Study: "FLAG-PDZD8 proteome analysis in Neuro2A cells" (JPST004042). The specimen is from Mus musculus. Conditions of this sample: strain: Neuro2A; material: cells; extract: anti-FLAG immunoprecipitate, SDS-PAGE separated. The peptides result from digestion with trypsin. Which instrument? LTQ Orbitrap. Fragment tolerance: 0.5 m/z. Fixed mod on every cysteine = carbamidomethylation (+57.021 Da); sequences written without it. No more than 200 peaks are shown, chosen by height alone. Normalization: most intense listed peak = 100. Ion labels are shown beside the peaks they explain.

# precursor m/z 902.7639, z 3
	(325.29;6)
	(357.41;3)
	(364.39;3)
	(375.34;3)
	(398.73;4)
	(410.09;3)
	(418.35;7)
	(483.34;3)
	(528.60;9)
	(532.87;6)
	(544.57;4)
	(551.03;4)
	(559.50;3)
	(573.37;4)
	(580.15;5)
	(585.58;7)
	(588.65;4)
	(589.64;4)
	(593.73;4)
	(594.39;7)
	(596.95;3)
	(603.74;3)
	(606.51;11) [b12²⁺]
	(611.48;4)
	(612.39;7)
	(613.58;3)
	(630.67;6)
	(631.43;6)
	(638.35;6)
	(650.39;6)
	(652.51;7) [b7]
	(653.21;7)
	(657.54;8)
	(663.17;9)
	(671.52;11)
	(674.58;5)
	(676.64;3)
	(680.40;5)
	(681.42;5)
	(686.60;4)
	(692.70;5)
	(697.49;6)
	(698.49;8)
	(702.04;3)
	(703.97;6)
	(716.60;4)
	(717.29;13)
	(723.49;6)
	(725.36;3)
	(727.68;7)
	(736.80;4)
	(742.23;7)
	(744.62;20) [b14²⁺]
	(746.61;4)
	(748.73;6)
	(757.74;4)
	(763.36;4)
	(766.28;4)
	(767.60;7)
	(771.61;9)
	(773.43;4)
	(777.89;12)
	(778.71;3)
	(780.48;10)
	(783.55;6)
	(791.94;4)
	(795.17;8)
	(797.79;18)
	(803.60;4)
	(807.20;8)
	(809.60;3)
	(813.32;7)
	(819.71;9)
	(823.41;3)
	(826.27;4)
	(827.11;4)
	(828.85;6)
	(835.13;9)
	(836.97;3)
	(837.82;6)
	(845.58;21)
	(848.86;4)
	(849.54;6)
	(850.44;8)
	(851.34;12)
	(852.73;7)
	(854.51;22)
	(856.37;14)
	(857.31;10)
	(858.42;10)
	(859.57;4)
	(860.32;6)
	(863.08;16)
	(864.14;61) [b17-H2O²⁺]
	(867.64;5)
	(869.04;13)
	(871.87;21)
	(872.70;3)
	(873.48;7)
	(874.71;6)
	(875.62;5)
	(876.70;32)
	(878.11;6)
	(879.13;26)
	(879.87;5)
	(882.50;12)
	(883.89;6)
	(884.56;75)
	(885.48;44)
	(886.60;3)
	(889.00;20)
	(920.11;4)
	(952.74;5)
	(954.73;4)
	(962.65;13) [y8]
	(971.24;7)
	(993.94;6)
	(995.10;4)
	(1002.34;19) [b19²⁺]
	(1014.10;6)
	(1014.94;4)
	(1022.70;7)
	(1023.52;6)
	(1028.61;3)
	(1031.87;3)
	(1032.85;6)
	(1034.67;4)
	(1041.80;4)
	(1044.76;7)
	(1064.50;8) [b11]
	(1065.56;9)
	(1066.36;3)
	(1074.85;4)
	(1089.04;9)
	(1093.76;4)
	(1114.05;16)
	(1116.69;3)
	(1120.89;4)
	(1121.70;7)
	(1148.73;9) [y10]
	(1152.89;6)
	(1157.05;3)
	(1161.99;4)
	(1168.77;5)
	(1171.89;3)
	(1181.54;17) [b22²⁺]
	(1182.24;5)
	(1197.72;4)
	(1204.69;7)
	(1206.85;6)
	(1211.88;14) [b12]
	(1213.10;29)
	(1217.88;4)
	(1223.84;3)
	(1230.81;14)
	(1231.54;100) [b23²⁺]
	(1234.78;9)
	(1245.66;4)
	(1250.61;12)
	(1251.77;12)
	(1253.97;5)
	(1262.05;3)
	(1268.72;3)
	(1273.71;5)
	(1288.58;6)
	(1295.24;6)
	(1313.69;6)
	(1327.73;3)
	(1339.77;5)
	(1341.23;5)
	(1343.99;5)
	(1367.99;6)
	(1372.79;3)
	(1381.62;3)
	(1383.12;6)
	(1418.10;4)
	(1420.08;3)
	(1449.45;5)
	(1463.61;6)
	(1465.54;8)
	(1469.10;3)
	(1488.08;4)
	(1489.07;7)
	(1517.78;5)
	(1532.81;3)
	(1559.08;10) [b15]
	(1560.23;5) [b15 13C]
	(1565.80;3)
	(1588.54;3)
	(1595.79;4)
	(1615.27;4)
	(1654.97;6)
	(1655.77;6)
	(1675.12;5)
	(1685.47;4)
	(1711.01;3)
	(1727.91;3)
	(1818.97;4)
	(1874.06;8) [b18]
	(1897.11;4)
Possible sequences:
  APVPTSVQVNAFEFADAEEDDEVKV | 90%
Formula: C119H180N28O44; Calculated monoisotopic mass: 2705.2708 Da; Precursor mass error: -0.4 ppm; Share of listed intensity explained: 19%; Bonds covered: 10 of 24; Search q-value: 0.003; Protein: Cdc42 effector protein 1 (Cdc42ep1, Q91W92); Protein positions: 385-409; Order not shown by the fragments: A1-V7, Q8-A11, E13-F14, D16-A17, D20-E22, K24-V25